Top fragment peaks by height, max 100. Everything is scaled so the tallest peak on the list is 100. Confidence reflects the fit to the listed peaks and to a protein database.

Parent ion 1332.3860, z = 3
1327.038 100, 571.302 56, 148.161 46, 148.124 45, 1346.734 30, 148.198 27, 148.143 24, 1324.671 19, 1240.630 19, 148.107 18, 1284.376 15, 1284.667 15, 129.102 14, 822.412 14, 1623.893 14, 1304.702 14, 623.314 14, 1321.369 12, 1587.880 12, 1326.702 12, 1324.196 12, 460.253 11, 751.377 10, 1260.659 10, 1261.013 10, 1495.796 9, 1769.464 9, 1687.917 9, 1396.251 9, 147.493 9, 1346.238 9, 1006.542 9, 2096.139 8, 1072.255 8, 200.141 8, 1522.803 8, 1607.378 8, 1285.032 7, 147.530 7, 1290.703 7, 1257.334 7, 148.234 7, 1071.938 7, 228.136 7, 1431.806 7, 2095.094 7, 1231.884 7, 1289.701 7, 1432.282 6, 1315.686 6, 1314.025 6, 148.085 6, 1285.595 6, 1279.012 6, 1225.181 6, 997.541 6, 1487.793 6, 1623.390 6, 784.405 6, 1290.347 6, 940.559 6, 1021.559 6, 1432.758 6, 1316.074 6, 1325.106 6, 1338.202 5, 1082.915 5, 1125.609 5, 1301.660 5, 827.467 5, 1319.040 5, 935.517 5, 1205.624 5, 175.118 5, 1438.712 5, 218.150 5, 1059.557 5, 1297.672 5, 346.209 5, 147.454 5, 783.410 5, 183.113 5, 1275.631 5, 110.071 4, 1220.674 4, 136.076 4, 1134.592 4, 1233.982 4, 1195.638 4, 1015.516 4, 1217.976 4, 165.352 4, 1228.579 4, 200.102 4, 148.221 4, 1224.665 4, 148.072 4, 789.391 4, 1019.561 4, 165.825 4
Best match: QVAAANLDVARKQLELLLAGSREEDVAQALAQYNQAK - good, 90%
Mods: none | Theoretical neutral mass: 3994.1236 Da | Error: +3.1 ppm | Matched intensity: 17% | Bonds covered: 14 of 36 | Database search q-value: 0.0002 | Source protein: Secretion protein HlyD family protein (Amuc_1382, B2UKT3) | Organism: Akkermansia muciniphila | Neutral mass: 3994.136 Da | Residues the ladder does not order: A3-D8, V9-Q13, L14-D25, A29-L30, A36-K37
What each peak is:
  129.102 y1-H2O
  136.076 Imm-Y
  200.141 a2
  218.150 y2
  228.136 b2
  346.209 y3
  460.253 y4
  623.314 y5
  751.377 y6
  783.410 b8
  822.412 y7
  1006.542 y9
  1134.592 y10
  1205.624 y11
  1220.674 b12-NH3
  1289.701 y36+++
  1304.702 y12
  1315.686 y24++
  1326.702 parent-NH3+++
  1346.238 b25++
  1769.464 y32-NH3++

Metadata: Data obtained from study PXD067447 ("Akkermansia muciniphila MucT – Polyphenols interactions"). The sample was taken from Akkermansia muciniphila ATCC BAA-835. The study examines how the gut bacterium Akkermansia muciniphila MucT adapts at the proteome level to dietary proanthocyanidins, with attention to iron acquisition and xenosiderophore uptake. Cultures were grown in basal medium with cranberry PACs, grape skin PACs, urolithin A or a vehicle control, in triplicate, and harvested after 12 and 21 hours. Experimental condition: strain: MucT (ATCC BAA-835); material: cells; medium: basal medium; treatment: vehicle control; time: 21 h. The digestion used trypsin. These are HCD spectra acquired on Orbitrap Exploris 480.